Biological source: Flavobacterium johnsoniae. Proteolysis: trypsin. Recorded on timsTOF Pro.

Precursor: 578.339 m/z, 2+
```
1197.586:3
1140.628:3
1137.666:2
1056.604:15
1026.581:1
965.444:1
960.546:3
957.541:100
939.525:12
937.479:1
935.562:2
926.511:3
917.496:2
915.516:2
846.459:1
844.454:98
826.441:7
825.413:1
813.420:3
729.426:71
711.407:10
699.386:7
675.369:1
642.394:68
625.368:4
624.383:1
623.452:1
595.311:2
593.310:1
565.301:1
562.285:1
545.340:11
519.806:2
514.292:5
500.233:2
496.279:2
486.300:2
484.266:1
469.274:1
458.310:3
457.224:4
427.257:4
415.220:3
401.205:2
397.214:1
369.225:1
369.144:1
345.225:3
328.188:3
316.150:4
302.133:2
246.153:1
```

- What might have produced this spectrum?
  1. VVIDSPSIVAR	99%

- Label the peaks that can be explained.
  246.153 y2, 345.225 y3, 458.310 y4, 545.340 y5, 642.394 y6, 729.426 y7, 844.454 y8, 957.541 y9, 1056.604 y10, 427.257 b4, 514.292 b5, 624.383 y6-H2O, 625.368 y6-NH3, 711.407 y7-H2O, 826.441 y8-H2O, 939.525 y9-H2O, 519.806 y10-H2O^2, 496.279 b5-H2O, 316.150 int. IDS, 328.188 int. VID, 415.220 int. VIDS

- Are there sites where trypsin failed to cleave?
  None present.

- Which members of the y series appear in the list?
  y2, y3, y4, y5, y6, y7, y8, y9 and y10.

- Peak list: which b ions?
  b4 and b5.

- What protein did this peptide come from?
  Cell shape-determining protein MreB (mreB, A0A1B2TXW2), residues 28 to 38.